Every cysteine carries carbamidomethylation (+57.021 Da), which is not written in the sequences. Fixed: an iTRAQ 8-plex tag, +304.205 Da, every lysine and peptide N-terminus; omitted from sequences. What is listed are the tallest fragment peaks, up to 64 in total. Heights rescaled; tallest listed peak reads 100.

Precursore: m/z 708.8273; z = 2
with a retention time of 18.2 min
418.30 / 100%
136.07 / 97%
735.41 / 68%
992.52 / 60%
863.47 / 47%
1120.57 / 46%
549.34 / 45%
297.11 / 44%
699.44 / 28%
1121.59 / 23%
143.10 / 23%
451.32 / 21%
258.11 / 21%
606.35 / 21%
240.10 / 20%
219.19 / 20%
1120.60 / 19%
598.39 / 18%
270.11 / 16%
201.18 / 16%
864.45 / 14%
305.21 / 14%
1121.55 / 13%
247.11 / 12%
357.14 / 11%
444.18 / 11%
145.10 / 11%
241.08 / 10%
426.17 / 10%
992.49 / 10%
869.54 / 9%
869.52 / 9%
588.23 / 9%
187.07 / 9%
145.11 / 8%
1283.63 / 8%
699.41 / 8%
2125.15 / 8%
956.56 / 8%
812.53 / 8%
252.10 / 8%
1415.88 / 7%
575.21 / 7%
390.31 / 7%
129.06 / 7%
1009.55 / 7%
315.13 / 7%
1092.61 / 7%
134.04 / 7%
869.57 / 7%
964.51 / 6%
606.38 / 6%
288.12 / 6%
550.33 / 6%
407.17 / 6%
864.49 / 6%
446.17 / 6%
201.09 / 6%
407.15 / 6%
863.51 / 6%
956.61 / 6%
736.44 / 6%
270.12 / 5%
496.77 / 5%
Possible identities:
  IMGEQEQYD	confident
Explained intensity: 51%
Observed mass: 1415.640 Da
Interpreted peaks: y2 297.11, b1 418.30, b2 549.34, b3 606.35, b4 735.41, b5 863.47, b6 992.49, b7 1120.57, b8 1283.63, y3-H2O 407.15, a1 390.31, a6 964.51, internal-GE 187.07, internal-EQ-H2O 240.10, internal-EQ 258.11, internal-GEQ 315.13, internal-MGEQ 446.17, imm. Y 136.07

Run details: The sample derives from Arachis hypogaea. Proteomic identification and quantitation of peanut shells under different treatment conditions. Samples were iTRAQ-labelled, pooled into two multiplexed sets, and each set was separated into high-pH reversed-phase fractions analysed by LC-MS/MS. The sample: run type: fraction series; material: shell; extract: high-pH reversed-phase peptide fraction; itraq channels: mixed treatment conditions. Protease: trypsin. The mass spectrometer was TripleTOF 5600.